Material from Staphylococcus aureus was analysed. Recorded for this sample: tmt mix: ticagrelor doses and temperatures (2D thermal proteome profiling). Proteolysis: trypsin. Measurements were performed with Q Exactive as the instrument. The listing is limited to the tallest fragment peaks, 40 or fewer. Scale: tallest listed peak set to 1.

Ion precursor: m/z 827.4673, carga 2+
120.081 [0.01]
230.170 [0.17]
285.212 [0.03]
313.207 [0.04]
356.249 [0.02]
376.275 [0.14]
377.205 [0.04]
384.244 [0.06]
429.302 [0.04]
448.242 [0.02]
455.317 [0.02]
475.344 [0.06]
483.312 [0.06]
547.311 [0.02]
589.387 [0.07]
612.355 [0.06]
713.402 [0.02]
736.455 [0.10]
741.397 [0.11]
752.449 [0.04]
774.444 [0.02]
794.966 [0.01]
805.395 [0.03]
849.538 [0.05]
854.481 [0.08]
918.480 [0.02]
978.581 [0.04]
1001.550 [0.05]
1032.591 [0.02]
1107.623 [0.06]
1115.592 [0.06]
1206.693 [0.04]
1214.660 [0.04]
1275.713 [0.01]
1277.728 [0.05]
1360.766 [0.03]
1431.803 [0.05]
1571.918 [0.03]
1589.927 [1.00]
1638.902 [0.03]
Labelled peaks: 376.275 is y1 +K(tmt); 475.344 is y2 +V; 589.387 is y3 +N; 736.455 is y4 +F; 849.538 is y5 +I; 978.581 is y6 +E; 1107.623 is y7 +E; 1206.693 is y8 +V; 1277.728 is y9 +A; 377.205 is b1 +(tmt)-M(ox); 448.242 is b2 +A; 547.311 is b3 +V; 805.395 is b5 +EE; 918.480 is b6 +I; 384.244 is b2-CH4SO; 483.312 is b3-CH4SO; 612.355 is b4-CH4SO; 741.397 is b5-CH4SO; 854.481 is b6-CH4SO; 1001.550 is b7-CH4SO; 1115.592 is b8-CH4SO; 1214.660 is b9-CH4SO; 120.081 is imm F; 230.170 is tag ion
Top hit: (tmt)-M(ox)AVEEIFNVK(tmt)
Posterior probability: 99%
Error: -0.8 ppm; Intensity explained: 51%; Bond coverage: 9 of 9; From protein: Large ribosomal subunit protein uL23 (rplW, Q99S23); Protein positions: 40-49; Protein's organism: Staphylococcus aureus; Measured neutral mass: 1652.920 Da